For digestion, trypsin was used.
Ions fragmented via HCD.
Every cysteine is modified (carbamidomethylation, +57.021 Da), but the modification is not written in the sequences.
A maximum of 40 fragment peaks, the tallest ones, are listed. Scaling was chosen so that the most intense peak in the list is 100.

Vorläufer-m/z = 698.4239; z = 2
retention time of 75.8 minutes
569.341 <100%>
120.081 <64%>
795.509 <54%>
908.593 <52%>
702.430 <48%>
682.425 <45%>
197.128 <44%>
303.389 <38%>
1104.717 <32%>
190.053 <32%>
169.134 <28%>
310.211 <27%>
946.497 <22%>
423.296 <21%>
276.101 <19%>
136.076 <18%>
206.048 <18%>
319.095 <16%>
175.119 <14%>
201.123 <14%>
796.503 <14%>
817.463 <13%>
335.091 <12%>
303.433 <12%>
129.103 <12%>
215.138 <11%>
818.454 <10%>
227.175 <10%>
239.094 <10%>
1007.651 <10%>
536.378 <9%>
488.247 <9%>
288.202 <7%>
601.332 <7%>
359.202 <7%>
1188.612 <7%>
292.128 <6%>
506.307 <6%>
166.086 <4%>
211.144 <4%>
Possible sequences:
1) SGFPVILLPLPSR (99%)
Precursor error: +3.3 ppm
Bond coverage: 8 of 12
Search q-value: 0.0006
Stretches of unproven order: S1-F3, P9-L10, P11-S12
Assignments: 175.119 [y1] | 359.202 [y3] | 569.341 [y5] | 682.425 [y6] | 795.509 [y7] | 908.593 [y8] | 1007.651 [y9] | 1104.717 [y10] | 292.128 [b3] | 488.247 [b5] | 601.332 [b6] | 169.134 [int(PV-CO)] | 197.128 [int(PV)] | 211.144 [int(LP)] | 227.175 [int(IL)] | 310.211 [int(PVI)] | 423.296 [int(PVIL)] | 536.378 [int(PVILL)] | 120.081 [F immonium]